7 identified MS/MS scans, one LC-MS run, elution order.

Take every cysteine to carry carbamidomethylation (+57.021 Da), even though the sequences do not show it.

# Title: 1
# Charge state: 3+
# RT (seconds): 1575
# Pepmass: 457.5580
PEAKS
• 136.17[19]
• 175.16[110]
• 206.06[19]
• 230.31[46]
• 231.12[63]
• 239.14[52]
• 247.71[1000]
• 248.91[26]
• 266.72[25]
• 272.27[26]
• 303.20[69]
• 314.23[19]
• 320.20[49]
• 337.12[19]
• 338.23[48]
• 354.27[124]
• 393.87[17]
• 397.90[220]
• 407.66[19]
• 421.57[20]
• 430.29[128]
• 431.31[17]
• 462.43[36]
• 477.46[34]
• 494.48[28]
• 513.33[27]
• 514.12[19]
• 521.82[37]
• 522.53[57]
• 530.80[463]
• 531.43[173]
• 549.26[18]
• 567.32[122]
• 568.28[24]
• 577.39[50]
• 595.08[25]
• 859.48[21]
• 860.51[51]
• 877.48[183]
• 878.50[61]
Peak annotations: 136.17 = immonium Y; 175.16 = y1; 247.71 = y3^2; 397.90 = y6^2; 430.29 = b4-18 or b8-18^2; 462.43 = y7^2; 494.48 = y3; 521.82 = y8-18^2; 530.80 = y8^2; 577.39 = b5; 595.08 = y9^2; 859.48 = b8-18; 860.51 = b8-17; 877.48 = b8; 878.50 = b8 iso1
Candidate peptides: {"(-17.03)-QAKHEANDYRR": "secure, 99%"}
Formula: C57H87N21O19 | Calculated monoisotopic mass: 1369.6487 Da | Bonds covered: 6 of 10 | Residues the ladder does not order: Q1-A2, A6-D8, Y9-R10

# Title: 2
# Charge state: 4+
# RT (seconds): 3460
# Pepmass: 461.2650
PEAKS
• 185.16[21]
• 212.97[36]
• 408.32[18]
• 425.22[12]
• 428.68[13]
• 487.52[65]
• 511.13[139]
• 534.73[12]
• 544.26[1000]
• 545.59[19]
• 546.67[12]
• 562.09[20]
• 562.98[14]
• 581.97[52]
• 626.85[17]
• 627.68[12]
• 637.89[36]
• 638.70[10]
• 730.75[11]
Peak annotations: 185.16 = a2; 212.97 = b2; 487.52 = y15^3; 511.13 = y16^3 or b11-18^2; 544.26 = y17^3; 581.97 = y18^3; 637.89 = y13^2
Candidate peptides: {"VLVAGKPAESSAVAASEKK": "probable, 90%"}
Formula: C80H140N22O27 | Calculated monoisotopic mass: 1841.0258 Da | Bonds covered: 4 of 18 | Residues the ladder does not order: V3-A4, G5-K6, P7-K19

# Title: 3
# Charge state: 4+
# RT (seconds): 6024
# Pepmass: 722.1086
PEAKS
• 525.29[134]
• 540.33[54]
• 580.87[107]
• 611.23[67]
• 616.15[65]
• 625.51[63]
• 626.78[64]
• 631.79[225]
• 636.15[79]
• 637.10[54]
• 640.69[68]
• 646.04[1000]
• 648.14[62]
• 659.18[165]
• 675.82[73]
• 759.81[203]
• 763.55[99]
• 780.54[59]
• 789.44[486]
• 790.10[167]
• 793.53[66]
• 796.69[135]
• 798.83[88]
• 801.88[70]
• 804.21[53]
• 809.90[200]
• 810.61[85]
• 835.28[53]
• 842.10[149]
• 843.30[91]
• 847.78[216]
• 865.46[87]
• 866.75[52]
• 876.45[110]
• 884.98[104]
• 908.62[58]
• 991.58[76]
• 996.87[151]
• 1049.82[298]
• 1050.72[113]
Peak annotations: 525.29 = y9^2; 646.04 = y11^2; 759.81 = y13^2; 763.55 = b7-18; 789.44 = b14-18^2; 798.83 = b14^2; 809.90 = y14^2; 847.78 = y22^3; 865.46 = y7; 876.45 = b8-18; 991.58 = b9-18; 996.87 = y17^2
Candidate peptides: {"ESEPPKLIDEETNIIQPSTEHTYSK": "probable, 90%"}
Formula: C125H197N31O47 | Calculated monoisotopic mass: 2884.3978 Da | Bonds covered: 7 of 24 | Residues the ladder does not order: E1-E3, P4-I8, D9-E11, N13-I14, I15-Q16, P17-S18, T19-K25

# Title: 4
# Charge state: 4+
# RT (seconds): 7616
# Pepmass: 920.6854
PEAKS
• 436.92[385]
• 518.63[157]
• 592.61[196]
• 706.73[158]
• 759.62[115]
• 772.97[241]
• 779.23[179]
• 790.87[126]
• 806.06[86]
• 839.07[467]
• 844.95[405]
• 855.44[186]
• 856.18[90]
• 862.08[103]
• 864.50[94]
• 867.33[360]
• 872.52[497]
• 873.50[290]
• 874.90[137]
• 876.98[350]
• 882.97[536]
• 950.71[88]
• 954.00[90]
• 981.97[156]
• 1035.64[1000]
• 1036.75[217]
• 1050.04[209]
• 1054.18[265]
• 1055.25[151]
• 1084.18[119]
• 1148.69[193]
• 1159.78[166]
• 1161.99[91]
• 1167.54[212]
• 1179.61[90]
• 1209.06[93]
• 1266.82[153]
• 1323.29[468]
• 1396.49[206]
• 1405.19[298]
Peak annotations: 436.92 = y8^2; 518.63 = y9^2; 844.95 = b23^3; 855.44 = y8-17; 872.52 = y8; 873.50 = y8 iso1; 1035.64 = y9; 1036.75 = y9 iso1; 1054.18 = y18^2 or b19^2; 1148.69 = y10; 1266.82 = b23^2; 1323.29 = b24^2
Candidate peptides: {"YGHGVSEEDKGFGPIFEEQPINTIYPEESPEGK": "probable, 90%"}
Formula: C165H239N39O57 | Calculated monoisotopic mass: 3678.7002 Da | Bonds covered: 3 of 32 | Residues the ladder does not order: Y1-T23, P26-K33

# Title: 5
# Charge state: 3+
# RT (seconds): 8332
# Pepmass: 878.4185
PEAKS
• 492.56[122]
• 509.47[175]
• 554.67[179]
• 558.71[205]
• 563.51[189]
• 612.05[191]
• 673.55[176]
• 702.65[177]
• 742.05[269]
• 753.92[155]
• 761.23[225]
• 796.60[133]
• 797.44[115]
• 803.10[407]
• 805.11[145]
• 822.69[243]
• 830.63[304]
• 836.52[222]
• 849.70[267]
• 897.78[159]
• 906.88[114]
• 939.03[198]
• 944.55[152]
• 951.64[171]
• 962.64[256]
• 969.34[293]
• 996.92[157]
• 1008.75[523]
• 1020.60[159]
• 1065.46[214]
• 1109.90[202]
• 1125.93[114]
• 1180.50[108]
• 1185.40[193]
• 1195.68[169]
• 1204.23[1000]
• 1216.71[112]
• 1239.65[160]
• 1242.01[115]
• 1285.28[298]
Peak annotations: 492.56 = y4; 803.10 = y20^3; 822.69 = y7; 836.52 = y14^2; 849.70 = b7; 897.78 = b15-18^2; 906.88 = b15^2; 951.64 = y8; 962.64 = b8; 1008.75 = y9; 1109.90 = b9; 1204.23 = y20^2
Candidate peptides: {"LLPFHLQLFQNNCGESDQDTEK": "probable, 90%"}
Formula: C114H173N31O39S | Calculated monoisotopic mass: 2632.2228 Da | Bonds covered: 8 of 21 | Residues the ladder does not order: P3-Q7, Q10-C13, S16-Q18, D19-K22

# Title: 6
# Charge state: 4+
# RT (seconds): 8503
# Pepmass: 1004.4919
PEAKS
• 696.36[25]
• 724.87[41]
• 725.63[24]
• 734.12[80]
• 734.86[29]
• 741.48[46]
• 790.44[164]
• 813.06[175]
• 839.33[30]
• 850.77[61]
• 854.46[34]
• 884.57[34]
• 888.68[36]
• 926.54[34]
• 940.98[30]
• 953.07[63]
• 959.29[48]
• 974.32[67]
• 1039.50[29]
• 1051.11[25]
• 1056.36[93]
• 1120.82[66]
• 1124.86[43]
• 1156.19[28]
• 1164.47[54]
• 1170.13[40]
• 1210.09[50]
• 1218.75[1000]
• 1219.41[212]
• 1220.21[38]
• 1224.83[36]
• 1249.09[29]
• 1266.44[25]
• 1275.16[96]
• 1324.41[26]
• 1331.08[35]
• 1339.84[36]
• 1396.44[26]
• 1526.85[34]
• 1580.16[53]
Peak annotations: 734.12 = b13^2; 741.48 = b7; 790.44 = b14^2; 813.06 = y21^3; 839.33 = b15^2; 888.68 = b16^2; 953.07 = b17^2; 1056.36 = y18^2; 1120.82 = y19^2; 1218.75 = y21^2; 1224.83 = b11; 1275.16 = y22^2; 1339.84 = y23^2; 1396.44 = y24^2; 1580.16 = b14
Candidate peptides: {"TGEKPVEPEQELEIPVEPEDISEVDLDHPDLFQNK": "probable, 90%"}
Formula: C176H272N42O65 | Calculated monoisotopic mass: 4013.9270 Da | Bonds covered: 8 of 34 | Residues the ladder does not order: T1-E7, P8-E11, P18-K35

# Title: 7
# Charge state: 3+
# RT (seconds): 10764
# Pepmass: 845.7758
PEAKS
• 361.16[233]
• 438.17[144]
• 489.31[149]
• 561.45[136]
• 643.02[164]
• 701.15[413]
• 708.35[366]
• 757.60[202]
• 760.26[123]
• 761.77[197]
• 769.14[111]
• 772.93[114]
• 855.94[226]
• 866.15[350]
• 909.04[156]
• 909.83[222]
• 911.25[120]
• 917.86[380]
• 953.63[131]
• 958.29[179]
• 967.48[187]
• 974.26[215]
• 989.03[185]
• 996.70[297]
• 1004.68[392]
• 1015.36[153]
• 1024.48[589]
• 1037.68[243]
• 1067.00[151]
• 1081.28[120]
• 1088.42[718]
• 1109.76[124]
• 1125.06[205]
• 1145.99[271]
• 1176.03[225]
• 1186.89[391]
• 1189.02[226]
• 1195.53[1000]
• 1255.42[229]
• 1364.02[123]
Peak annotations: 361.16 = y3; 489.31 = y4; 701.15 = y6; 708.35 = b14-18^2 or b14-17^2; 757.60 = b15-18^2; 866.15 = y16^2; 909.04 = b18-18^2; 917.86 = b18^2; 967.48 = b19^2; 1004.68 = y9; 1024.48 = b20^2; 1088.42 = b21^2; 1145.99 = b22^2; 1195.53 = b23^2
Candidate peptides: {"GGFKDTTPDELLSAVMTAVLQDVK": "probable, 90%"}
Formula: C111H183N27O38S | Calculated monoisotopic mass: 2534.2938 Da | Bonds covered: 8 of 23 | Residues the ladder does not order: G1-P8, D9-V15, M16-A18

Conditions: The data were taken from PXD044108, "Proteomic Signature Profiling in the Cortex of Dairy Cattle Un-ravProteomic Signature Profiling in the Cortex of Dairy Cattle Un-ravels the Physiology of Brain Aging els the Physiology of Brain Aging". Material from Bos taurus was analysed. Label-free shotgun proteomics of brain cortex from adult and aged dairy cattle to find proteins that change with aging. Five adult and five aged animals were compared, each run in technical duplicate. Sample conditions: material: brain cortex; health: healthy; treatment: aged (16-24 years). enzyme=trypsin. Instrument: LTQ Orbitrap (fragmentation by CID). Fragment tolerance: 0.5 m/z.